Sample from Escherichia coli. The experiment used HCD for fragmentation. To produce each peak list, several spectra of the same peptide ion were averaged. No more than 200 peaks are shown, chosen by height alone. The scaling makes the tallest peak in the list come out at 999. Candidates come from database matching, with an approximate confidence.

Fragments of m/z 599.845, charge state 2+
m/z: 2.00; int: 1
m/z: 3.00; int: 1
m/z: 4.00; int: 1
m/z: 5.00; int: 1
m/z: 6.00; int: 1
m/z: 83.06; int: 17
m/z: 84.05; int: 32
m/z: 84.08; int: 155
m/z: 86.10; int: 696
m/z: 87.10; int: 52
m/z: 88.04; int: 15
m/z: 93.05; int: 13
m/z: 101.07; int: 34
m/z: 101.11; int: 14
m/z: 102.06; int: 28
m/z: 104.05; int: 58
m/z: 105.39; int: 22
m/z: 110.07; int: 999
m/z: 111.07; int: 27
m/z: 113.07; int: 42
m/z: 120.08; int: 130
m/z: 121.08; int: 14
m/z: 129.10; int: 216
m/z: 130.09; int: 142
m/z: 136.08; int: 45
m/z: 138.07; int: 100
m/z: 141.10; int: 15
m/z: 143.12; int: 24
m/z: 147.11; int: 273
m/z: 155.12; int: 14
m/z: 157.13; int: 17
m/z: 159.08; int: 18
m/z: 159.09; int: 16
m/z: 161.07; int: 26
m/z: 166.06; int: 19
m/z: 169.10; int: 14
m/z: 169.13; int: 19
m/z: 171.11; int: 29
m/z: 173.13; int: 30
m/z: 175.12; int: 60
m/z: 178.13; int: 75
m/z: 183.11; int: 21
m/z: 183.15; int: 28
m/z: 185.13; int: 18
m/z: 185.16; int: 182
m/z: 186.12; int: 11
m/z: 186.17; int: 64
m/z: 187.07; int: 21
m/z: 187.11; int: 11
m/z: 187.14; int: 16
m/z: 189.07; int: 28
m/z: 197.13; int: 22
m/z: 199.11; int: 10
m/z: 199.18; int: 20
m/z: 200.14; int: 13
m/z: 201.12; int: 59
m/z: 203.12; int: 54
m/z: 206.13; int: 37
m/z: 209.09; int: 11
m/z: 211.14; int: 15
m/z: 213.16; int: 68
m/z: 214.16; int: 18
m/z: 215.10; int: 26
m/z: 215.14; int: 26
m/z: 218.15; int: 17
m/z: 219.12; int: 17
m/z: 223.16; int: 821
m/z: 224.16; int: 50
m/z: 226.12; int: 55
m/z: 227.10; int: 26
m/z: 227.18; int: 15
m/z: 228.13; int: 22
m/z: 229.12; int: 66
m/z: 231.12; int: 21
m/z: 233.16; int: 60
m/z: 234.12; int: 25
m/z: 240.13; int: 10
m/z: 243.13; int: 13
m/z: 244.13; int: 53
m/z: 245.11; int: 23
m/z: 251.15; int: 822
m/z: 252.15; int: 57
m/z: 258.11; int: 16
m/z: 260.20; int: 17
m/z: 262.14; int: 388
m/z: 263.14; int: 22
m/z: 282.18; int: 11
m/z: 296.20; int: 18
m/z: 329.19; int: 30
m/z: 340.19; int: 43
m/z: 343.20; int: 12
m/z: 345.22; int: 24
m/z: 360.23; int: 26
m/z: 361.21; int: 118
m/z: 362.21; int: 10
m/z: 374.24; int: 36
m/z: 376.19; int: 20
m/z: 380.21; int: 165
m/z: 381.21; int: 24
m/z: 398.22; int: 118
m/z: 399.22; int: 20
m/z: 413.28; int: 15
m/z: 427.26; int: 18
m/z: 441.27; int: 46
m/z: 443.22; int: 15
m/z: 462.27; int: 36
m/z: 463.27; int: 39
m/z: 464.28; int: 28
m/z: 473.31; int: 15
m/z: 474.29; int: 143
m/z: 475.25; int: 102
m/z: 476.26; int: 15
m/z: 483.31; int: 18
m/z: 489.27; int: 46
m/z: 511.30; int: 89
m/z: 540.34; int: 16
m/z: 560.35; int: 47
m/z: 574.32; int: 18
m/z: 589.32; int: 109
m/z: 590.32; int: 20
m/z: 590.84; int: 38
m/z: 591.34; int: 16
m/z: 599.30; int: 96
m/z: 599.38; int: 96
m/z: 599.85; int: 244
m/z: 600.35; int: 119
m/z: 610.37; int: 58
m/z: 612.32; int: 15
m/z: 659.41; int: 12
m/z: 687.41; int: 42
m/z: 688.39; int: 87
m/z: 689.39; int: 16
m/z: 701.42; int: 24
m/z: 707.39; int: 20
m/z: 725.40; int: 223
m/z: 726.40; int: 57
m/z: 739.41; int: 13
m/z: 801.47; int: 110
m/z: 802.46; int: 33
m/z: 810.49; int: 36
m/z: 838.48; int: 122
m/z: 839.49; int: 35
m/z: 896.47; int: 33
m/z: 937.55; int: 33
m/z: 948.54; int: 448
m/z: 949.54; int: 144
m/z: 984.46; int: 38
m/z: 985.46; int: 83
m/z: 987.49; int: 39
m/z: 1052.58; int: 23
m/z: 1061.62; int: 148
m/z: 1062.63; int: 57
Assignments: y1 at 147.11; y2 at 262.14; y3 at 361.21; y4 at 474.29; y5 at 589.32; y6 at 688.39; y7 at 801.47; y8 at 948.54; y9 at 1061.62; b2 at 251.15; b3 at 398.22; b4 at 511.30; b5 at 610.37; b6 at 725.40; b7 at 838.48; b8 at 937.55; b9 at 1052.58; y1-H2O at 129.10; y1-NH3 at 130.09; y2-H2O at 244.13; y2-NH3 at 245.11; y3-H2O at 343.20; b3-H2O at 380.21; b6-H2O at 707.39; a2 at 223.16; a4 at 483.31; a7 at 810.49; p-H2O 2+ at 590.84; p 2+ at 599.85; int(LV-CO) at 185.16; int(VD-CO) at 187.11; int(DL-CO) at 201.12; int(LV) at 213.16; int(VD) at 215.10; int(DL) at 229.12; int(FLV) at 360.23; int(LFL) at 374.24; int(VDLV) at 427.26; int(LVDL) at 441.27; int(DLVD) at 443.22; int(LFLV) at 473.31; int(FLVD) at 475.25; Imm-K-NH3 at 84.08; Imm-L/I at 86.10; Imm-D at 88.04; Imm-K at 101.11; Imm-H at 110.07; Imm-F at 120.08; Imm-L/I M+1 at 87.10; Imm-H M+1 at 111.07; Imm-F M+1 at 121.08; int(LV-CO) M+1 at 186.17; int(LV) M+1 at 214.16; a2 M+1 at 224.16; b2 M+1 at 252.15; y2 M+1 at 263.14; y3 M+1 at 362.21; b3-H2O M+1 at 381.21; b3 M+1 at 399.22; int(FLVD) M+1 at 476.26; y5 M+1 at 590.32; p-H2O 2+ M+1 at 591.34; p 2+ M+1 at 600.35; y6 M+1 at 689.39; b6 M+1 at 726.40; b7 M+1 at 839.49; y8 M+1 at 949.54; y9 M+1 at 1062.63
First choice: HLFLVDLVDK
Confidence: near certain, 99%
Competing matches: none
PTMs: none
Chemical formula: C57H91N13O15
Calculated mass: 1197.6758 Da
Bond coverage: 9 of 9
Species: Escherichia coli
Stretches of unproven order: none